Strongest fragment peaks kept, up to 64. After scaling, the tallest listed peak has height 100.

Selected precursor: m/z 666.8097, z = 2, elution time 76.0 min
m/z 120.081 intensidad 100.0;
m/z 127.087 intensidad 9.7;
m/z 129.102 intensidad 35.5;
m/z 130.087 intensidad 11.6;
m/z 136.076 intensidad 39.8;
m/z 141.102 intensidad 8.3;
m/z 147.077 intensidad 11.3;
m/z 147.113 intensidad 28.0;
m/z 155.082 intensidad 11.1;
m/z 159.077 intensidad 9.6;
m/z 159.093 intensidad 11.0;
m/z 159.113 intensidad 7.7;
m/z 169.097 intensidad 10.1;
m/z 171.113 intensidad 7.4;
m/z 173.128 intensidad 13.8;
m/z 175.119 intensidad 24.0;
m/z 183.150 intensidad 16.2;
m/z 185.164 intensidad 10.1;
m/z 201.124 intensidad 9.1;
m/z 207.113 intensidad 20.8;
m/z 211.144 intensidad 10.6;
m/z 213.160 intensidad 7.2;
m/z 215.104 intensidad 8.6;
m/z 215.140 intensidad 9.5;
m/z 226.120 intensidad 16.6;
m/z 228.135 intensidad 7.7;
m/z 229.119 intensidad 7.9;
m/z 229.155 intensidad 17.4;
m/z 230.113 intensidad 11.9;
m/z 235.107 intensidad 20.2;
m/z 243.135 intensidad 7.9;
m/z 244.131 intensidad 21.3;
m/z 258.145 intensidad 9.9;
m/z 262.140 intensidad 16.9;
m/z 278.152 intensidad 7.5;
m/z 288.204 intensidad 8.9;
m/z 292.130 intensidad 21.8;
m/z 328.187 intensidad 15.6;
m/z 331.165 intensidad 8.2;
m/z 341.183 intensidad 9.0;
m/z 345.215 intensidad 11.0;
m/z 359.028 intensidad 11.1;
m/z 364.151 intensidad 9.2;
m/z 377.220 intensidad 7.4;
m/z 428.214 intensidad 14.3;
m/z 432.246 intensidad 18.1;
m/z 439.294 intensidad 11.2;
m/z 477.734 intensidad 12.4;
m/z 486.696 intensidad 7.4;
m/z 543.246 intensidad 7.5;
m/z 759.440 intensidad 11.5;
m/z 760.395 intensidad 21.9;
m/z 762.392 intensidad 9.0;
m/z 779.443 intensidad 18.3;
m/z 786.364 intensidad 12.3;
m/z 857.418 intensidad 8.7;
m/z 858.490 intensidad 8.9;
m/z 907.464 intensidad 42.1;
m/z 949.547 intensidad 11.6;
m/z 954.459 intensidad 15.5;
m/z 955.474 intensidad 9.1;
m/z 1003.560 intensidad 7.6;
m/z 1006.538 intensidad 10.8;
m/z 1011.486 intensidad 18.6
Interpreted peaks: 120.081 = Imm-F, 129.102 = y1-H2O, 130.087 = y1-NH3, 147.077 = a2, 147.113 = y1, 226.120 = int GPA, 292.130 = int SFG, 364.151 = int SFE, 477.734 = y8 2+, 786.364 = y6, 857.418 = y7, 954.459 = y8, 1011.486 = y9
ID: SSFGPASFEEFK, probability 85%; alternatively other, probability 15%
PTMs: none; Chemical formula: C62H85N13O20; Calculated monoisotopic mass: 1331.6034 Da; Bond coverage: 5 of 11; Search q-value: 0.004; Measured neutral mass: 1331.605 Da

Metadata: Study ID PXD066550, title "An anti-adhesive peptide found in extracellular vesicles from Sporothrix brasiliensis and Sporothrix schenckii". Species of origin: Sporothrix sp. Cleavage enzyme: trypsin. The peptide ions were fragmented by HCD; the mass spectrometer was Orbitrap Exploris 480.